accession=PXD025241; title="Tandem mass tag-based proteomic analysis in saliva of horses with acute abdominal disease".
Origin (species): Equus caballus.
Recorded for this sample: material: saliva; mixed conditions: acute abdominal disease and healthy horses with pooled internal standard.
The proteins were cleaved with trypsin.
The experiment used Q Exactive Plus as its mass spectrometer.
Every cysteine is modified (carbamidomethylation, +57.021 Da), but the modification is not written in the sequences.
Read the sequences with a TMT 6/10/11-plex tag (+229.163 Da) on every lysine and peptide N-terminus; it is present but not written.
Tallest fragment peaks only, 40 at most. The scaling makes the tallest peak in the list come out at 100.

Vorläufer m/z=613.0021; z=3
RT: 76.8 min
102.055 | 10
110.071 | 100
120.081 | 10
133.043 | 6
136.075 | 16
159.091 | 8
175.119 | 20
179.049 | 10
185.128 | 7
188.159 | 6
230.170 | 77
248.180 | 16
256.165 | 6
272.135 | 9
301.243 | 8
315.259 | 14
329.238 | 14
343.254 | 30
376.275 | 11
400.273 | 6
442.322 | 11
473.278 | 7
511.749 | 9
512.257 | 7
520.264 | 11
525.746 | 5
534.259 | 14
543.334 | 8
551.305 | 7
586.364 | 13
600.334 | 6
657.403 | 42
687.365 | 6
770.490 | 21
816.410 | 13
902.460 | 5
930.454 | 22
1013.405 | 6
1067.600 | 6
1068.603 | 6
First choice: LPCSENHLALALNR, very strong
Chemical formula: C76[13C]4H134N23[15N]O23S; Error: -1.9 ppm; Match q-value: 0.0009; Protein match: Albumin (ALB, P35747); Protein's organism: Equus caballus
Peak assignments: immonium E 102.055 | immonium H 110.071 | immonium C(cam) 133.043 | y1 175.119 | int LA 185.128 | cleaved tag 230.170 | int ALA 256.165 | y2-NH3 272.135 | a1 315.259 | b1 343.254 | y4 473.278 | b7-NH3++ 525.746 | b7++ 534.259 | y5 586.364 | b3 600.334 | y6 657.403 | b4 687.365 | y7 770.490 | b5 816.410 | a6 902.460 | b6 930.454